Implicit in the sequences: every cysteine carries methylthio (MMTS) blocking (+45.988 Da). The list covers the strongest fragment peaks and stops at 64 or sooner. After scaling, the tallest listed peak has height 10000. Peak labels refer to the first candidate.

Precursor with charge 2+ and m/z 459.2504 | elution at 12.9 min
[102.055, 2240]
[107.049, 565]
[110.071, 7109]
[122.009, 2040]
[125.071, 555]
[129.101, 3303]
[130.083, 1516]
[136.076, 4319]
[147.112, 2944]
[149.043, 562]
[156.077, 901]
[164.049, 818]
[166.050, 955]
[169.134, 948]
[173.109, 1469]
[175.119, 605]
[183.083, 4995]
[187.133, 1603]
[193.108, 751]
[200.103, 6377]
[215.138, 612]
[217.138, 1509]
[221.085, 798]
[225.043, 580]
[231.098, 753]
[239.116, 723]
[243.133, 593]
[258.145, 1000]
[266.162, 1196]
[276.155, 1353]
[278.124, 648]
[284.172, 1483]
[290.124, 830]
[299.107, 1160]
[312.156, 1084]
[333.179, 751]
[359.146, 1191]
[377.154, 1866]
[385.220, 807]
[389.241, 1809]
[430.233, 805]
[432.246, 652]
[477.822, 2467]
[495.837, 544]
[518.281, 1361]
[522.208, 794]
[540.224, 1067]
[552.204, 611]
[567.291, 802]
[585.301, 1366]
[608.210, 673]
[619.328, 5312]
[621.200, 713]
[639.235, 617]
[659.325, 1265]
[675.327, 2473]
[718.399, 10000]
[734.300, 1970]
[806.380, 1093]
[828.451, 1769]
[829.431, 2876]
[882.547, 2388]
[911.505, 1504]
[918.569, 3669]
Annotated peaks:
- 147.112: y1 +K
- 276.155: y2 +E
- 389.241: y3 +L
- 518.281: y4 +E
- 619.328: y5 +T
- 718.399: y6 +V
- 200.103: b2 +AQ
- 129.101: y1-H2O
- 258.145: y2-H2O
- 828.451: y7-H2O
- 829.431: y7-NH3
- 102.055: imm. E
First choice: AQVTELEK (prob. 99%)
PTMs: none
Molecular formula: C39H68N10O15
Precursor mass error: -0.3 ppm
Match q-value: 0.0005
Neutral mass: 916.486 Da
Order not fixed by the main ion series: A1-Q2

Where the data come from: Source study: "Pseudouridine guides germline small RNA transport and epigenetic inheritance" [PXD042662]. Species of origin: Arabidopsis thaliana. Anti-GFP magnetic bead co-IP from GFP-NHP2 or Col-0 tissue; in-solution trypsin digestion (TCEP, MMTS); Evosep One 88 min gradient on C18 column; Orbitrap Exploris 480, positive mode DDA, HCD. Sample details: extract: anti-GFP immunoprecipitation. The peptides result from digestion with trypsin. Instrument: Orbitrap Exploris 480.